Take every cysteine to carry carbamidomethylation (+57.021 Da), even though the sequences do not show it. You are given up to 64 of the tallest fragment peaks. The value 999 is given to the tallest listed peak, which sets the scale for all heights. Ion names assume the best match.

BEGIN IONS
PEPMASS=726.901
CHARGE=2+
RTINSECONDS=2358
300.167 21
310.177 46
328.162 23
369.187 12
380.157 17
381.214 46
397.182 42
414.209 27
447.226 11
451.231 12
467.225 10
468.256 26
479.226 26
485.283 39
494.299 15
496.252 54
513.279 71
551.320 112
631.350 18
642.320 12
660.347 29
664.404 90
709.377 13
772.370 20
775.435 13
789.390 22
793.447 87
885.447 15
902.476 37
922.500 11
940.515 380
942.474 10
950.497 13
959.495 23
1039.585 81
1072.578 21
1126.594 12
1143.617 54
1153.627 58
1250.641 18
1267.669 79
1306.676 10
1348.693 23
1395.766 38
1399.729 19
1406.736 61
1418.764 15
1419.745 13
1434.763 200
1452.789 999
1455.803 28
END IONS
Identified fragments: y(2) (310.177), y(3) (381.214), y(4) (494.299), y(5) (551.320), y(6) (664.404), y(7) (793.447), y(8) (940.515), y(9) (1039.585), y(10) (1153.627), y(11) (1267.669), y(12) (1395.766), b(3) (300.167), b(4) (414.209), b(5) (513.279), b(6) (660.347), b(7) (789.390), b(8) (902.476), b(9) (959.495), b(10) (1072.578), b(11) (1143.617), b(12) (1306.676), y(11)-NH3 (1250.641), b(4)-NH3 (397.182), b(5)-NH3 (496.252), b(7)-NH3 (772.370), b(8)-NH3 (885.447), b(9)-NH3 (942.474), b(11)-NH3 (1126.594), a(5) (485.283), parent (1452.789), internal-NNV (328.162), internal-FQ[+0.9840]IG (447.226)
Rank 1: GKNNVFQ[+0.9840]IGLAYK (confidence 0.99)
PTMs: deamidation on Q7; Elemental formula: C67H105N17O19; Calculated monoisotopic mass: 1451.7773 Da; Observed mass: 1451.787 Da; Residues whose order the peaks leave open: none

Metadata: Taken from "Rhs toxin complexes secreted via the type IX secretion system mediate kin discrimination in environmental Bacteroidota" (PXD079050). Sampled organism(s): Chryseobacterium nematophagum. Sample details: material: culture supernatant (secreted proteins); time: overnight culture; extract: TCA precipitation. Digestion enzyme: trypsin. Acquired on timsTOF HT.